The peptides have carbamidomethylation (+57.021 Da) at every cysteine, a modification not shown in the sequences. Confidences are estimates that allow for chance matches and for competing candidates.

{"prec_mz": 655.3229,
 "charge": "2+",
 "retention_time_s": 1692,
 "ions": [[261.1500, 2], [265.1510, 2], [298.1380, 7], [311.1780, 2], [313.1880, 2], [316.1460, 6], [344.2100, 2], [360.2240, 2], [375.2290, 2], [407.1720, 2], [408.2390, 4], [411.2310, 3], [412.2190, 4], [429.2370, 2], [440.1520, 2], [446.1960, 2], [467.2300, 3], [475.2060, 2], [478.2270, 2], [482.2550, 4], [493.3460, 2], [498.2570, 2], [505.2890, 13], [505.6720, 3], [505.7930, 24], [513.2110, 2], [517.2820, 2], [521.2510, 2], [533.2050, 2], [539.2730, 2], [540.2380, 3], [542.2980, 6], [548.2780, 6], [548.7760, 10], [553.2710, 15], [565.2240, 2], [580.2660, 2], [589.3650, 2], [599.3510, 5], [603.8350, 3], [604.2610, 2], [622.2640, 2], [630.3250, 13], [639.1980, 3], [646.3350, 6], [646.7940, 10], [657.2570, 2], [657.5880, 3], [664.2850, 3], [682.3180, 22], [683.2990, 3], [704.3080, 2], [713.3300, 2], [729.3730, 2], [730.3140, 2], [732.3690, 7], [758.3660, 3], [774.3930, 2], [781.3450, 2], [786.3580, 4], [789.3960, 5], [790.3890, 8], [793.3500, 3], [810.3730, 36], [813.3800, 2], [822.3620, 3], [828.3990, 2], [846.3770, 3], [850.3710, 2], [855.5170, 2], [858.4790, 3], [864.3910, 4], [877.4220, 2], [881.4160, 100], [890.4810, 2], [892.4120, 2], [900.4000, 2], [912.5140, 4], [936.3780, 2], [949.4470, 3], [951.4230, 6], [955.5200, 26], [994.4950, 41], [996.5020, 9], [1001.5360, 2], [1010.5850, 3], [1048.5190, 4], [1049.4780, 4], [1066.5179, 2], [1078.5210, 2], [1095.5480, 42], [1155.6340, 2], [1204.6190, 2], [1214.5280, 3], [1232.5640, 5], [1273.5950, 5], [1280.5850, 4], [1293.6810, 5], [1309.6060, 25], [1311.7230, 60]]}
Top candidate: DVTLAQECFVK (0.99)
PTMs: only the fixed ones | Molecular formula: C57H92N14O19S | Calculated mass: 1308.6384 Da | Bond coverage: 6 of 10 | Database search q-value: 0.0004 | From protein: Coatomer subunit beta' (PDIGIT_LOCUS10236, A0A9W4XML4) | Protein positions: 680-690 | Cleavage: one end was not made by the enzyme
Interpreted peaks:
- y4, 553.27
- y5, 682.32
- y6, 810.37
- y7, 881.42
- y8, 994.50
- y9, 1095.55
- y9++, 548.28
- b3, 316.15
- b4, 429.24
- y6-NH3, 793.35
- y7-NH3, 864.39
- y9-NH3, 1078.52
- y9-H2O++, 539.27
- b3-H2O, 298.14
- b4-H2O, 411.23
- b5-H2O, 482.26
- int CFV, 407.17

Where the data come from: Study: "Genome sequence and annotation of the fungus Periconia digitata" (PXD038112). Taxon: Periconia digitata. For digestion, trypsin was used. Acquisition was done on timsTOF Pro.